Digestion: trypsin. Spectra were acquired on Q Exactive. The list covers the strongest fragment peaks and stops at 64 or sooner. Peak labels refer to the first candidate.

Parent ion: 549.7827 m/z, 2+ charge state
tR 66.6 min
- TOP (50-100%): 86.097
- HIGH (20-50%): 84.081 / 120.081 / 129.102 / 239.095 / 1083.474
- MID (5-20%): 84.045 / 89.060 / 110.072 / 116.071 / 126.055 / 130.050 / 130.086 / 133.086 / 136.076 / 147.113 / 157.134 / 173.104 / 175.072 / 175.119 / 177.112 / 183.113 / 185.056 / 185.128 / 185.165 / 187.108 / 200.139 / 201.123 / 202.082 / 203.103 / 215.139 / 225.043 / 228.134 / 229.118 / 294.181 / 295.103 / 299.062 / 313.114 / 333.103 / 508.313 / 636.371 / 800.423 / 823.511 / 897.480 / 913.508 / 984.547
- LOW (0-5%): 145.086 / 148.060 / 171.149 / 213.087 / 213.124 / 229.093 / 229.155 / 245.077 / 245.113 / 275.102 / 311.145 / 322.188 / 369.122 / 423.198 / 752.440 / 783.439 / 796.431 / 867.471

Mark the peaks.
Q-NH3 immonium = 84.045 | K-NH3 immonium = 84.081 | L/I immonium = 86.097 | F immonium = 120.081 | y1-H2O = 129.102 | y1-NH3 = 130.086 | y1 = 147.113 | b2-NH3 = 185.056 | b2 = 202.082 | y2 = 294.181 | y4 = 508.313 | y5 = 636.371 | y6 = 783.439 | y7 = 897.480

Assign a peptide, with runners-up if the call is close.
SNNFQTLFK (0.99)

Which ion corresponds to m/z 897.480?
The signal at m/z 897.480 corresponds to y7, namely the last 7 residues (NFQTLFK), charge 1+.

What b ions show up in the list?
b2.

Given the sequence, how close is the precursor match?
The expected m/z is 549.7826, making the error +0.3 ppm.